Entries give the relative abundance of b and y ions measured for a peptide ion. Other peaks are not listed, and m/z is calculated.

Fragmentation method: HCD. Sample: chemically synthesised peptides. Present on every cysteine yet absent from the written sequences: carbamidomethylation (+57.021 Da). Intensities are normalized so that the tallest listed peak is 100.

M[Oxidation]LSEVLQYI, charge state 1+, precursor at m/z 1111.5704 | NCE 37
#1 132.102: 6 y1
#2 261.127: 100 b2
#3 295.165: 3 y2
#4 348.159: 21 b3
#5 477.201: 29 b4
#6 576.270: 12 b5

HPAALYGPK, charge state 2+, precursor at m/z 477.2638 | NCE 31
#1 147.113: 10 y1
#2 235.119: 35 b2
#3 244.166: 18 y2
#4 301.187: 18 y3
#5 306.156: 2 b3
#6 327.174: 2 b6++
#7 355.685: 1 b7++
#8 377.193: 1 b4
#9 408.734: 73 y8++
#10 464.250: 14 y4
#11 490.277: 2 b5
#12 577.334: 5 y5
#13 648.372: 18 y6
#14 653.341: 1 b6
#15 710.362: 7 b7
#16 719.409: 36 y7
#17 807.415: 1 b8
#18 816.461: 100 y8

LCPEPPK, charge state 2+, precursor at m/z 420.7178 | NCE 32
#1 147.113: 8 y1
#2 244.166: 11 y2
#3 274.122: 14 b2
#4 284.160: 4 y5++
#5 341.218: 100 y3
#6 364.176: 4 y6++
#7 470.261: 2 y4
#8 567.314: 22 y5
#9 727.344: 3 y6

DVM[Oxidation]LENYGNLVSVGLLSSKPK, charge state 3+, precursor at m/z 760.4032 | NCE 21
#1 215.103: 15 b2
#2 244.166: 2 y2
#3 362.138: 71 b3
#4 415.261: 1 y8++
#5 459.293: 1 y4
#6 475.222: 21 b4
#7 508.311: 2 y10++
#8 546.325: 3 y5
#9 604.265: 18 b5
#10 614.387: 1 y12++
#11 659.409: 2 y6
#12 671.409: 1 y13++
#13 699.919: 26 y14++
#14 718.308: 4 b6
#15 781.451: 21 y15++
#16 829.514: 4 y8
#17 838.473: 75 y16++
#18 881.371: 5 b7
#19 902.994: 97 y17++
#20 959.536: 100 y18++
#21 1015.615: 4 y10
#22 1033.054: 37 y19++
#23 1114.683: 1 y11
#24 1165.519: 1 b10

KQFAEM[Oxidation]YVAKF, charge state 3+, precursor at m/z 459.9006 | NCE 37
#1 166.086: 61 y1
#2 183.113: 8 y3++
#3 232.647: 3 y4++
#4 257.161: 24 b2
#5 294.181: 100 y2
#6 302.658: 5 b5++
#7 365.218: 85 y3
#8 404.229: 37 b3
#9 464.287: 37 y4
#10 475.266: 55 b4
#11 604.309: 91 b5
#12 627.350: 25 y5
#13 751.344: 17 b6
#14 774.385: 2 y6
#15 914.408: 6 b7

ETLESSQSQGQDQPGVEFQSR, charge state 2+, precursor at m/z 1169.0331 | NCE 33
#1 175.119: 8 y1
#2 231.098: 5 b2
#3 262.151: 14 y2
#4 344.182: 4 b3
#5 390.210: 12 y3
#6 473.224: 6 b4
#7 537.278: 29 y4
#8 560.256: 5 b5
#9 647.288: 4 b6
#10 666.321: 32 y5
#11 765.389: 4 y6
#12 775.347: 3 b7
#13 822.410: 9 y7
#14 862.379: 3 b8
#15 919.463: 100 y8
#16 1047.522: 28 y9
#17 1162.549: 14 y10
#18 1290.607: 6 y11
#19 1347.629: 28 y12
#20 1475.687: 6 y13
#21 1562.719: 13 y14
#22 1690.778: 5 y15
#23 1777.810: 3 y16
#24 1864.842: 3 y17